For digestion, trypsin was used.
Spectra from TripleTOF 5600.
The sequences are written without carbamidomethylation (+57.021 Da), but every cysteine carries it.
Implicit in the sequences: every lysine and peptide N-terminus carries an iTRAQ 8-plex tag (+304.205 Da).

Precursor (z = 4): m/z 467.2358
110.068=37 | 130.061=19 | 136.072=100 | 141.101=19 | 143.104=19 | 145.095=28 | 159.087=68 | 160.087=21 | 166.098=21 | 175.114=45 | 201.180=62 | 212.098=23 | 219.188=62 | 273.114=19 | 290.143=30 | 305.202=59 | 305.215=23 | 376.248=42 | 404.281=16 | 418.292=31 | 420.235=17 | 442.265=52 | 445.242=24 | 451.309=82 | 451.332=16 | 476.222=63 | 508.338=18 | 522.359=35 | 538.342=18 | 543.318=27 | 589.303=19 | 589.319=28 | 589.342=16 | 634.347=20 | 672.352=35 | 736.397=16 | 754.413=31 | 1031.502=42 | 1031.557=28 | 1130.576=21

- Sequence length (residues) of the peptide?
  13 residues in total.

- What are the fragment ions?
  {"110.068": "immonium H", "136.072": "immonium Y", "159.087": "immonium W", "175.114": "y(1)", "273.114": "y(2)-NH3", "290.143": "y(2)", "442.265": "b(1)", "476.222": "y(3)", "543.318": "b(2)", "589.303": "y(4)", "736.397": "b(4)-H2O", "754.413": "b(4)", "1031.502": "b(7)", "1130.576": "b(8)"}

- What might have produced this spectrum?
  HTPNYGGVM[Oxidation]LWDR
Estimated confidence: confident, 99%
Next best: none found

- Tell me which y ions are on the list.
  y1, y2, y3 and y4.

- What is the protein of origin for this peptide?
  Acidic endochitinase (DS421_19g668200, A0A6B9VCC1), residues 273 to 285 (other genes whose proteins hold it: 1).

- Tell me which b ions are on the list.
  b1, b2, b4, b7 and b8.